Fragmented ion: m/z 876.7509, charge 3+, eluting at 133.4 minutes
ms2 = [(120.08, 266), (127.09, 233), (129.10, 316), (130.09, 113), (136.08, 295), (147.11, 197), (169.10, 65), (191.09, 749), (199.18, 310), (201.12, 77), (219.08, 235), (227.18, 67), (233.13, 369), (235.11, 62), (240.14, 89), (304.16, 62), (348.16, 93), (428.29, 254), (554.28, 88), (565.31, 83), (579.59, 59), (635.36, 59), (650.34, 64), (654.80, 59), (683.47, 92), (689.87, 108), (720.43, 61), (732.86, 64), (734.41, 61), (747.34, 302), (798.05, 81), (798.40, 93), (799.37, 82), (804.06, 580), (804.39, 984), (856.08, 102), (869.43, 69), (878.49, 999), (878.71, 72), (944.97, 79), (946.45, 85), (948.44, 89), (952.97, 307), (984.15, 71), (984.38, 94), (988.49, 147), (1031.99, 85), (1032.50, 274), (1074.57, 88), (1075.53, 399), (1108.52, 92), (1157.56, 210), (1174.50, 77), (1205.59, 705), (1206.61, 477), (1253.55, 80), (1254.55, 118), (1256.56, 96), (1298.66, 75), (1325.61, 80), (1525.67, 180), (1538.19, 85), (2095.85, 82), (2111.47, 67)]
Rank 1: M(ox)APYSSAGPSHLDSHDSSQLLNGLK
Estimated probability: 90%
Elemental formula: C111H174N32O40S
Theoretical neutral mass: 2627.2286 Da
Explained intensity: 44%
Cleavages seen: 8 of 24
From protein: Diacylglycerol lipase-beta (DAGLB, Q8NCG7)
Taxon: Homo sapiens
Observed mass: 2627.231 Da
Peak labels:
* 129.10 = y1-18
* 130.09 = y1-17
* 136.08 = imm(Y)
* 147.11 = y1
* 191.09 = a2
* 219.08 = b2
* 348.16 = internal PYS
* 804.06 = y23^3+
* 804.39 = y23^3+ 13C
* 952.97 = y18^2+
* 988.49 = y19^2+
* 1031.99 = y20^2+
* 1074.57 = y10
* 1075.53 = y21^2+
* 1205.59 = y23^2+
* 1298.66 = y12

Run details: Species sampled: Homo sapiens. Conditions of this sample: material: cell line; strain: OVISE. The enzyme used for digestion was trypsin. Note that fragmentation was by HCD.